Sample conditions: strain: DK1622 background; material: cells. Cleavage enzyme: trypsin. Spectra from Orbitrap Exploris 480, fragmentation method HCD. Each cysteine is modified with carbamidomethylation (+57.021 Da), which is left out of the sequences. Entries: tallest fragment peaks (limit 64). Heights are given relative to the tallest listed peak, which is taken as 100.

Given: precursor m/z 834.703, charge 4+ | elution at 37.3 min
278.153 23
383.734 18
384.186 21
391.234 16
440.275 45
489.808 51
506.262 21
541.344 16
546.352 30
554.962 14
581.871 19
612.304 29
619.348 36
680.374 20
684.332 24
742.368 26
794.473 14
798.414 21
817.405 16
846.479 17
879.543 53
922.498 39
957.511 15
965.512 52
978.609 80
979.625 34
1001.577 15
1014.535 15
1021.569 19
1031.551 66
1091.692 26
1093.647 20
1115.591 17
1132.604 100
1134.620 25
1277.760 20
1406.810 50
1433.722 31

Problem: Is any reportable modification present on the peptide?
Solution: No reportable modification.

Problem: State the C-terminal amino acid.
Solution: Lysine (K)

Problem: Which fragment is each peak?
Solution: 278.153 -> y2, 391.234 -> y3, 506.262 -> y4, 619.348 -> y5, 846.479 -> y7, 1031.551 -> y9, 1132.604 -> y10, 1433.722 -> y13, 965.512 -> y18++, 541.344 -> b5, 383.734 -> b7++, 879.543 -> b8, 440.275 -> b8++, 978.609 -> b9, 489.808 -> b9++, 1091.692 -> b10, 546.352 -> b10++, 581.871 -> b11++, 1277.760 -> b12, 1406.810 -> b13, 957.511 -> y8-NH3, 1014.535 -> y9-NH3, 1115.591 -> y10-NH3, 384.186 -> int PTAN

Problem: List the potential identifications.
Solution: ALVTRPQLVLADEPTANLDSVTGQNIIDLMK [very high]

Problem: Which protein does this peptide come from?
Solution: ABC transporter, ATP-binding protein (MXAN_2430, Q1D9M3), residues 165 to 195.

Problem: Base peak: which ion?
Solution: The signal at m/z 1132.604 corresponds to y10, namely the last 10 residues (TGQNIIDLMK), charge 1+.